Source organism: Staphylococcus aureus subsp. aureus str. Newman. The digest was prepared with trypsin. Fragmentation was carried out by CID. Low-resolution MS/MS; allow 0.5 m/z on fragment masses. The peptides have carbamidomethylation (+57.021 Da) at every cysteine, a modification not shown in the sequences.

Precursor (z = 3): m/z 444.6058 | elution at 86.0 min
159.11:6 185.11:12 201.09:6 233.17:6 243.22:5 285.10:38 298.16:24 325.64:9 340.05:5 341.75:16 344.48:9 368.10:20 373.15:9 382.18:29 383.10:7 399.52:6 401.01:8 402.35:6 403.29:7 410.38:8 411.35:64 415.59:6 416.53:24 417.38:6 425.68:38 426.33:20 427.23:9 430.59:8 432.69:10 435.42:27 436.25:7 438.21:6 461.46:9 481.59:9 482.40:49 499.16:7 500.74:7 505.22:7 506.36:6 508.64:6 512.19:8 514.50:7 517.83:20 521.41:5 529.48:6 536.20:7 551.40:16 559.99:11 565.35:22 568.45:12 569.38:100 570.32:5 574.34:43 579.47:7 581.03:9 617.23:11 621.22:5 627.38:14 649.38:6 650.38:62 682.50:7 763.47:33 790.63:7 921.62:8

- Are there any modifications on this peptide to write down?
  Yes: a heavy SILAC label on K3 and a heavy SILAC label on R12.

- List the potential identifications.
  1) AIK[+8.0142]AEEISALLR[+10.0083] (prob. 99%)

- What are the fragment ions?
  - 185.11: y1 or b2
- 285.10: y5++
- 298.16: y2
- 325.64: b6++
- 341.75: y6++
- 382.18: b7++
- 411.35: y3
- 425.68: b8++
- 461.46: b9++
- 482.40: y4
- 517.83: b10++
- 521.41: b5
- 551.40: y5-H2O
- 565.35: b11-H2O++ or y10-H2O++
- 569.38: y5
- 570.32: y5 isotope
- 574.34: y10++ or b11++
- 650.38: b6
- 682.50: y6
- 763.47: b7
- 921.62: b9